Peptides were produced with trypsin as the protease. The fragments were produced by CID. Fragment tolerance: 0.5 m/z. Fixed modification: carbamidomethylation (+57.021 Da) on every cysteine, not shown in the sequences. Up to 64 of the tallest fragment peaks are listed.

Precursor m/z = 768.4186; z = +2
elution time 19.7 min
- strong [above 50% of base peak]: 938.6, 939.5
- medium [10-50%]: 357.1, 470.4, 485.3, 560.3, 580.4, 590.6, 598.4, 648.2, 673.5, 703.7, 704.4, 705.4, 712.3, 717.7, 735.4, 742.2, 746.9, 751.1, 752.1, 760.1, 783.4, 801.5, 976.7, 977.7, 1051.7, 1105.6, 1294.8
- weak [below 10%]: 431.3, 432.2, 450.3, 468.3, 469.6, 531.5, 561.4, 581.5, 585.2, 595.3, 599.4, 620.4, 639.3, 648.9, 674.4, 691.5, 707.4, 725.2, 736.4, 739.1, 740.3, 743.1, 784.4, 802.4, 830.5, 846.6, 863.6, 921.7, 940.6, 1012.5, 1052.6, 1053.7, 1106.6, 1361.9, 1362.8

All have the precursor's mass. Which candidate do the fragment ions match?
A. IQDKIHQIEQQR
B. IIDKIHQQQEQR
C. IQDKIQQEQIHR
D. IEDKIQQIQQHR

A fits best. Matched b and y ions per candidate: 20 for A, 6 for B, 11 for C and 5 for D.

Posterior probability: 0.99
Matched peaks: [(938.6, "y(7)+"), (939.5, "y(7)+ isotope"), (590.6, "y(9)++"), (648.2, "y(10)++"), (801.5, "y(6)+"), (598.4, "b(5)+"), (673.5, "y(5)+"), (1051.7, "y(8)+"), (735.4, "b(6)+"), (976.7, "b(8)+"), (580.4, "b(5)-H2O+"), (712.3, "y(11)++"), (560.3, "y(4)+"), (1105.6, "b(9)+"), (977.7, "b(8)+ isotope"), (357.1, "b(3)+"), (485.3, "b(4)+"), (783.4, "y(6)-H2O+"), (1294.8, "y(10)+"), (581.5, "b(5)-H2O+ isotope"), (1052.6, "y(8)+ isotope"), (802.4, "y(6)+ isotope"), (599.4, "b(5)+ isotope"), (431.3, "y(3)+"), (863.6, "b(7)+"), (468.3, "b(4)-NH3+"), (674.4, "y(5)+ isotope"), (1361.9, "b(11)+"), (736.4, "b(6)+ isotope"), (846.6, "b(7)-NH3+"), (707.4, "a(6)+"), (1362.8, "b(11)+ isotope"), (1106.6, "b(9)+ isotope")]